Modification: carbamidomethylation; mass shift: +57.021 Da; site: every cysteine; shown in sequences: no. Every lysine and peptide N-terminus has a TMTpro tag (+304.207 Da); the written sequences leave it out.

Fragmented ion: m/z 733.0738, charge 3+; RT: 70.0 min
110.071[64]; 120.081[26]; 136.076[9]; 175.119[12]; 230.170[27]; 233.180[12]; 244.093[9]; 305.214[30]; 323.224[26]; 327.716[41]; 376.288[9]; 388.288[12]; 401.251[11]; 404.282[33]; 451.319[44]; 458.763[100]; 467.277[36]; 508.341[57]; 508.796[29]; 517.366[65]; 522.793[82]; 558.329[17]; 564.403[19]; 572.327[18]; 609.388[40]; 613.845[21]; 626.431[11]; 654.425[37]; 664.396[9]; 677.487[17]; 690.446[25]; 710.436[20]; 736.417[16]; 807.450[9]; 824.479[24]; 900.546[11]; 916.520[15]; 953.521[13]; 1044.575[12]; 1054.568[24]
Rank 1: VLHFDQVTENTTGK
Est. probability: 99%
Modified residues: only the fixed ones; Explained intensity: 75%
Ions assigned: b5^2+ 458.76, b6^2+ 522.79, b2 517.37, imm. H 110.07, y2 508.34, y1 451.32, b3^2+ 327.72, y3 609.39, b3 654.43, b1 404.28, whole tag 305.21, imm. F 120.08, y7 1054.57, y5 824.48, b8-18^2+ 613.85, y4 710.44, b7^2+ 572.33, b5 916.52, y6 953.52, b6 1044.58, a3 626.43, b4^2+ 401.25, y5-17 807.45, internal-DQ 244.09, a1 376.29

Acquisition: Source species: Homo sapiens. Proteins were digested with trypsin. Data were collected with HCD fragmentation on Orbitrap Exploris 480.